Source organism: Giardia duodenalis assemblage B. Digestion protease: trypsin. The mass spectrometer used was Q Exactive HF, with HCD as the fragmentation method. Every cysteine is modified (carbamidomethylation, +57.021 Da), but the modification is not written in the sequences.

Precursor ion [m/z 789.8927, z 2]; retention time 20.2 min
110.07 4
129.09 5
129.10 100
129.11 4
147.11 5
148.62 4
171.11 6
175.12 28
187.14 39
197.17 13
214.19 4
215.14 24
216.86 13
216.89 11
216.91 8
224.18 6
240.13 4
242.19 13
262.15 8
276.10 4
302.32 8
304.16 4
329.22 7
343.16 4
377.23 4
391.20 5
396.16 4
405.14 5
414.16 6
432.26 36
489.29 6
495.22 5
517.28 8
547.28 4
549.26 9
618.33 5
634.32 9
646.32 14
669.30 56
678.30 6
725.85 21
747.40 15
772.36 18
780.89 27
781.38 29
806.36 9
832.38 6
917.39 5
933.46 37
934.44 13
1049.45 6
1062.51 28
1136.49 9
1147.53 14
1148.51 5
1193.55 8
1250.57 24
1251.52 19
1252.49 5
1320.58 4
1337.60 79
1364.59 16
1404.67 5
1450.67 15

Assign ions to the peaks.
175.12 = y1 +R; 304.16 = y2 +E; 432.26 = y3 +K; 547.28 = y4 +D; 634.32 = y5 +S; 747.40 = y6 +L; 933.46 = y8 +GE; 1062.51 = y9 +E; 1193.55 = y10 +M; 1250.57 = y11 +G; 1337.60 = y12 +S; 669.30 = y12(2+); 1450.67 = y13 +I; 725.85 = y13(2+); 242.19 = b2 +KI; 329.22 = b3 +S; 517.28 = b5 +GM; 646.32 = b6 +E; 832.38 = b8 +GE; 1147.53 = b11 +LSD; 1404.67 = b13 +KE; 1320.58 = y12-NH3; 224.18 = b2-H2O; 214.19 = a2; 489.29 = a5; 618.33 = a6; 780.89 = precursor-H2O(2+); 781.38 = precursor-NH3(2+); 276.10 = internal-SGM; 405.14 = internal-SGME; 129.11 = immonium R

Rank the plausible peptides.
KISGMEGELSDKER (prob. 99%)

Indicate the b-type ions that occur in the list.
b2, b3, b5, b6, b8, b11 and b13.